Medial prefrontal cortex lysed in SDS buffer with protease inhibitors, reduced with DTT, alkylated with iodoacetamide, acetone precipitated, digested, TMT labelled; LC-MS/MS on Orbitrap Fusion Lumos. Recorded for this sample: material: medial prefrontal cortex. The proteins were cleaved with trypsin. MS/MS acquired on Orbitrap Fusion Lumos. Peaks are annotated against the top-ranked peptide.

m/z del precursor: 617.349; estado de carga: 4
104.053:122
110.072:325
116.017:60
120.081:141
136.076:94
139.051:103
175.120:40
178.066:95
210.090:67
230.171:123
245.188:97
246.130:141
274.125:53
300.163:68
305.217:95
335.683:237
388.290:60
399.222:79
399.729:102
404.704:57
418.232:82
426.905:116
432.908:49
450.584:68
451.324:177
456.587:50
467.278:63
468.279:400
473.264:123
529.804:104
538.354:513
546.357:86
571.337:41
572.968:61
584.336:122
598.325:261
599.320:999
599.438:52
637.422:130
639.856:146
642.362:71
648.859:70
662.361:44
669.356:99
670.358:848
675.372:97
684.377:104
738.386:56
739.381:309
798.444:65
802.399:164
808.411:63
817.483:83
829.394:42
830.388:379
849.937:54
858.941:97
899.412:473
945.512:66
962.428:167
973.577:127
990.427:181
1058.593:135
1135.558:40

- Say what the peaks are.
  imm. H (110.07), imm. F (120.08), imm. Y (136.08), intact tag (305.22), b7^3 (399.22), b4^2 (399.73), b8^3 (432.91), y1 (451.32), b9^3 (456.59), b5^2 (473.26), b6^2 (529.80), y2 (538.35), b2 (546.36), b12^3 (572.97), b7^2 (598.33), y3 (637.42), b8-18^2 (639.86), b8^2 (648.86), b9-18^2 (675.37), b9^2 (684.38), b4 (798.44), b12-18^2 (849.94), b12^2 (858.94), b5 (945.51), b6 (1058.59)

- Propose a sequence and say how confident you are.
  (tmtpro)-QLHDFLHTAYADLVSK(tmtpro)
Match confidence: very strong, 99%

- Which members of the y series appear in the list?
  y1, y2 and y3.

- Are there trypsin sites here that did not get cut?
  Missed sites: 0.

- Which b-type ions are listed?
  b2, b4, b5, b6, b7, b8, b9 and b12.

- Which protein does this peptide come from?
  DNA repair endonuclease XPF (Ercc4, Q9QZD4), residues 897 to 912.